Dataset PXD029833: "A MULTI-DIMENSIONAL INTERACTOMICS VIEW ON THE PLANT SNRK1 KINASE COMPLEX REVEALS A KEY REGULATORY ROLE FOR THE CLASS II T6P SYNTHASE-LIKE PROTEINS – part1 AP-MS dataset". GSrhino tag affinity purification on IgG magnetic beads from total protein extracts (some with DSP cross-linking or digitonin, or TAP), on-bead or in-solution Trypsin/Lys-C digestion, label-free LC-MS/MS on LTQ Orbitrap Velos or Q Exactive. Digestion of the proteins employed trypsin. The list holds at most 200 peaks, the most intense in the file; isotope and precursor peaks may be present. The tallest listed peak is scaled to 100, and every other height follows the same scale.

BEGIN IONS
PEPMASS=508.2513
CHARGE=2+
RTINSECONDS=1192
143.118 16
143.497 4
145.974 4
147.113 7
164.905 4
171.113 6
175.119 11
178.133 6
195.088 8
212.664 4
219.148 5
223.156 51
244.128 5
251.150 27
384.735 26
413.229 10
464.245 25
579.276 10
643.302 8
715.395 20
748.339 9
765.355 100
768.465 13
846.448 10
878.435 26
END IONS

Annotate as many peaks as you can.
[(175.119, "y1 +R"), (464.245, "y4 +TTS"), (579.276, "y5 +D"), (765.355, "y6 +W"), (878.435, "y7 +I"), (251.150, "b2 +HI"), (223.156, "a2")]

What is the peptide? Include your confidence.
* HIWDTTSR [confident, 99%]